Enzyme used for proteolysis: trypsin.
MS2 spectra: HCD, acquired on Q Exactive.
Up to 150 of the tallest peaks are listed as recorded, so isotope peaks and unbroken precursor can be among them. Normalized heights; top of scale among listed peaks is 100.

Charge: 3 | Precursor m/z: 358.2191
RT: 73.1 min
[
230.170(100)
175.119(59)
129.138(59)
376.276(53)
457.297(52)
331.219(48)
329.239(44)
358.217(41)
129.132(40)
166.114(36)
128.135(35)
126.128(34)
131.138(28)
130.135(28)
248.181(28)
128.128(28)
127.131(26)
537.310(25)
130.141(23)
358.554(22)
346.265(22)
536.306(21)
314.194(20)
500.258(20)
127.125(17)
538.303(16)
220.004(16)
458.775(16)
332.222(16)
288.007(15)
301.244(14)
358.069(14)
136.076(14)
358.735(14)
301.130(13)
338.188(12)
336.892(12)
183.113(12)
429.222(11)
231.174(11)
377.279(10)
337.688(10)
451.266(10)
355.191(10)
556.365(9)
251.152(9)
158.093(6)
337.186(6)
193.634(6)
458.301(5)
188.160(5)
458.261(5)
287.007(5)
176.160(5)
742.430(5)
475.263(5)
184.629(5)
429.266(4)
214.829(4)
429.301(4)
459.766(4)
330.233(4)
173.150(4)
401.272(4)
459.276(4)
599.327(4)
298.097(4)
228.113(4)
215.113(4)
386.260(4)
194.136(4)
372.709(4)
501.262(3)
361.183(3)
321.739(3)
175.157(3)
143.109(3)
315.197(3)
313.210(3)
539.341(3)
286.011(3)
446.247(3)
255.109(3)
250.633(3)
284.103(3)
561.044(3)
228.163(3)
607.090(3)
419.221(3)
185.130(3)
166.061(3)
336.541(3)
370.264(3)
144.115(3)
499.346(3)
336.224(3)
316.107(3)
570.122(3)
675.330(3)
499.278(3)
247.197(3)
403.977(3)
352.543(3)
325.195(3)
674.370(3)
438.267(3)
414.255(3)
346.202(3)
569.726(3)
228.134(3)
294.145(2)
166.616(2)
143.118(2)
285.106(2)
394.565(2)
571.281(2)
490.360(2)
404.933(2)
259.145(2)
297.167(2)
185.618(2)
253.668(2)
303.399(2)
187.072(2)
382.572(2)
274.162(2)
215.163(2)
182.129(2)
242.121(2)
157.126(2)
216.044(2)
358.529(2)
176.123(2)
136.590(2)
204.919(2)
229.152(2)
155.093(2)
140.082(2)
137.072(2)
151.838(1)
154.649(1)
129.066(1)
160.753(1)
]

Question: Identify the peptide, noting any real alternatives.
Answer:
- (tmt)-VQVADRR 0.99

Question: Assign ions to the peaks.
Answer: y1 (175.119); y2 (331.219); y2^2+ (166.114); y3 (446.247); y4^2+ (259.145); y6^2+ (372.709); b1 (329.239); b2 (457.297); b3 (556.365); b5 (742.430); y1-NH3 (158.093); y2-H2O (313.210); y2-NH3 (314.194); y3-NH3 (429.222); y3-NH3^2+ (215.113); y4-H2O (499.278); y4-NH3 (500.258); y4-NH3^2+ (250.633); y5-NH3 (599.327); b3-NH3 (539.341); a1 (301.244); a2 (429.301); precursor-NH3^3+ (352.543); precursor^3+ (358.217); tag ion (230.170); reporter ion (126.128); reporter ion (127.125); reporter ion (127.131); reporter ion (128.128); reporter ion (128.135); reporter ion (129.132); reporter ion (129.138); reporter ion (130.135); reporter ion (130.141); reporter ion (131.138); y2^2+ isotope (166.616); y1 isotope (176.123); tag ion isotope (231.174); y2-NH3 isotope (315.197); y2 isotope (332.222); precursor^3+ isotope (358.554); b2 isotope (458.301); y4-NH3 isotope (501.262)

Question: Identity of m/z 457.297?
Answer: The signal at m/z 457.297 corresponds to b2, namely the first 2 residues (VQ), charge 1+.

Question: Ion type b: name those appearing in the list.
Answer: b1, b2, b3 and b5.

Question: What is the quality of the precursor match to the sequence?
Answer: Compared with the calculated m/z (358.2190), the error amounts to +0.3 ppm.

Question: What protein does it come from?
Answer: Phosphoacetylglucosamine mutase (PGM3, O95394), residues 454 to 460.